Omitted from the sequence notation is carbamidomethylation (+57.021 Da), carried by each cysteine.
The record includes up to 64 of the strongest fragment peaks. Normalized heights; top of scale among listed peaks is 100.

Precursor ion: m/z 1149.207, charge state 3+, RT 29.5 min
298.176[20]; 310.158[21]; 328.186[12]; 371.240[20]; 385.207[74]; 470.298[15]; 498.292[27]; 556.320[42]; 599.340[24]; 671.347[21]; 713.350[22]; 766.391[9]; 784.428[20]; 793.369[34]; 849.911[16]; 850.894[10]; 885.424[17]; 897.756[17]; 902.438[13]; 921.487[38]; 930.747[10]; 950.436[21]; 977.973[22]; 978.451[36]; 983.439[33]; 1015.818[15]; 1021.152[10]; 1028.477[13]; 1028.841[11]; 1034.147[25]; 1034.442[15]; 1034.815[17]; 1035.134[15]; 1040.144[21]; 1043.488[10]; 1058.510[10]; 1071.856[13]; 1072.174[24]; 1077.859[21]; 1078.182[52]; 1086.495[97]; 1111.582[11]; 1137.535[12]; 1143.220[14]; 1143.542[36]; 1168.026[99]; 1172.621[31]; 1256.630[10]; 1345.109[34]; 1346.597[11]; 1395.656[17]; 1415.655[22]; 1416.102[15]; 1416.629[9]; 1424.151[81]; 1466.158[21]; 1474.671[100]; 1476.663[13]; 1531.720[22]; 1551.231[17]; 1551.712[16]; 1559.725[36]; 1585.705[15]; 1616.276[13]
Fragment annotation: 371.240: y3 +PVR, 556.320: y5 +GQ, 671.347: y6 +D, 784.428: y7 +L, 921.487: y8 +H, 713.350: y13++, 1585.705: y14 +C, 793.369: y14++, 849.911: y15++ +L, 885.424: y16++ +A, 977.973: y18++ +GQ, 1086.495: y20++ +GC, 1168.026: y21++ +Y, 1345.109: y22++ +K[Biotin], 1395.656: y23++ +T, 1424.151: y24++ +G, 1474.671: y25++ +T, 1559.725: y27++ +GL, 1040.144: y27+++, 1616.276: y28++ +L, 328.186: b3 +DVL, 385.207: b4 +G, 498.292: b5 +L, 599.340: b6 +T, 1111.582: b9 +GTK[Biotin], 1415.655: y24-NH3++, 1466.158: y25-NH3++, 1551.231: y27-NH3++, 1256.630: b10-H2O, 1531.720: b13-NH3, 470.298: a5, 1143.220: precursor-H2O+++, 1143.542: precursor-NH3+++
Candidate: DVLGLTGTK[Biotin]YGCGQALCGSCTVHLDGQPVR
Confidence: 0.90
Lower-ranked matches: n/a
Formula: C144H233N43O47S4 | Order not shown by the fragments: D1-V2, G11-C12, G13-Q14, G18-V22, G26-Q27, P28-R30

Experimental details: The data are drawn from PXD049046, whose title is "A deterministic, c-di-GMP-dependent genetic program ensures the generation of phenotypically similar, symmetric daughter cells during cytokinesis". Sampled organism(s): Myxococcus xanthus. The study asks how the diguanylate cyclase DmxA is recruited to the cell division site in Myxococcus xanthus and how its cytokinesis-timed c-di-GMP burst yields phenotypically similar daughter cells. Proximity labelling with miniTurbo-tagged baits (DmxA, FtsK) versus an sfGFP-miniTurbo control was used in cephalexin-treated cells to find divisome partners. Sample details: material: cells; treatment: biotin 100 µM and cephalexin 35 µg/ml; time: 4 h; medium: 1% CTT liquid medium; extract: streptavidin enrichment of biotinylated proteins, on-bead tryptic digest. Digest: trypsin. Mass spectrometer: Orbitrap Exploris 480. Fragmentation method: HCD.